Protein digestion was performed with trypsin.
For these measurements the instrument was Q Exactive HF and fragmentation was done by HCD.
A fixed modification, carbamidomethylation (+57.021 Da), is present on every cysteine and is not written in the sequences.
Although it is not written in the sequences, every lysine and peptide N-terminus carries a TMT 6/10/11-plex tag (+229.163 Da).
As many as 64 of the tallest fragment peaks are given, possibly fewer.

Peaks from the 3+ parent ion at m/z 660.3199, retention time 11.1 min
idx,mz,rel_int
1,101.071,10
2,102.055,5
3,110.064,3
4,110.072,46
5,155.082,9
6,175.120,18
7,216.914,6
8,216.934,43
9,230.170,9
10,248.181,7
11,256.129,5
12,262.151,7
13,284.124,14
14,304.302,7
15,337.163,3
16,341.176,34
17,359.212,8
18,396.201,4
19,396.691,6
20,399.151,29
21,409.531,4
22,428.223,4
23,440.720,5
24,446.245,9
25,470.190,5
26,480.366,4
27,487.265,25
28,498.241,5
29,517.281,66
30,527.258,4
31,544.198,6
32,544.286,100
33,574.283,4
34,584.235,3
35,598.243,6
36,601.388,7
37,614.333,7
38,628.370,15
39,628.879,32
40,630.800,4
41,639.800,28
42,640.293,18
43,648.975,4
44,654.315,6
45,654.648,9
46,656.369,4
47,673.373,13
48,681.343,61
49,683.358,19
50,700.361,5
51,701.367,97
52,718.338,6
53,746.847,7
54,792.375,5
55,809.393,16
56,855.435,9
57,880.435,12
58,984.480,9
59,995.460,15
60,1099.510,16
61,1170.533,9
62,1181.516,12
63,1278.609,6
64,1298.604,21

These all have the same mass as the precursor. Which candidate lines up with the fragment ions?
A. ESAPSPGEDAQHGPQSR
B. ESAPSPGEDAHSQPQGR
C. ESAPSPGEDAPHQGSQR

It's A: ESAPSPGEDAQHGPQSR. Count of matched b and y ions: 25 for A, 18 for B and 17 for C.

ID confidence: secure, 99%
Fragment annotation: 175.120 y1; 262.151 y2; 487.265 y4; 544.286 y5; 681.343 y6; 341.176 y6^2+; 809.393 y7; 880.435 y8; 440.720 y8^2+; 995.460 y9; 498.241 y9^2+; 1181.516 y11; 639.800 y12^2+; 359.212 b1; 446.245 b2; 517.281 b3; 614.333 b4; 701.367 b5; 855.435 b7; 984.480 b8; 1099.510 b9; 1170.533 b10; 1298.604 b11; 718.338 b12^2+; 746.847 b13^2+; 527.258 y5-17; 792.375 y7-17; 396.201 y7-18^2+; 396.691 y7-17^2+; 630.800 y12-18^2+; 683.358 b5-18; 673.373 a5; 654.315 prec-18^3+; 654.648 prec-17^3+; 155.082 internal-PG; 256.129 internal-SAP; 284.124 internal-PGE; 337.163 internal-AQH; 399.151 internal-PGED; 470.190 internal-PGEDA; 598.243 internal-PGEDAQ; 101.071 Q immonium; 102.055 E immonium; 110.072 H immonium; 230.170 intact tag